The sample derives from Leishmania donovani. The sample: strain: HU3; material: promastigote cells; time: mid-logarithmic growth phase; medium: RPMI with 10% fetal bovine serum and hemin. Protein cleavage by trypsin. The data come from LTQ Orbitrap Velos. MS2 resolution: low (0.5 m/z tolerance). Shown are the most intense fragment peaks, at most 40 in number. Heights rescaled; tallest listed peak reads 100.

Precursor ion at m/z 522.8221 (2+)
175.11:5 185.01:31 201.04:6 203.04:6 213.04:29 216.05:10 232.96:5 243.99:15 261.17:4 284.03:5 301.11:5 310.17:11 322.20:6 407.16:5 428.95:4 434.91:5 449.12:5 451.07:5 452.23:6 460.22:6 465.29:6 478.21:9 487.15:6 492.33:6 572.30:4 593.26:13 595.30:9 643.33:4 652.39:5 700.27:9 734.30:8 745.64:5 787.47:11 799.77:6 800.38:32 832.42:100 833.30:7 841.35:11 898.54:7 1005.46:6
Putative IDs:
1. IVSGDLTLVK, probability 99%
Molecular formula: C47H85N11O15 | Precursor mass error: +6.7 ppm | Matched intensity: 41% | Bond coverage: 3 of 9 | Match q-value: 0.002 | Residues whose order the peaks leave open: I1-V2, S3-L6, T7-V9
Labelled peaks: 185.01: a2, 213.04: b2, 460.22: y4, 832.42: y8, 833.30: y8 iso1, 898.54: b9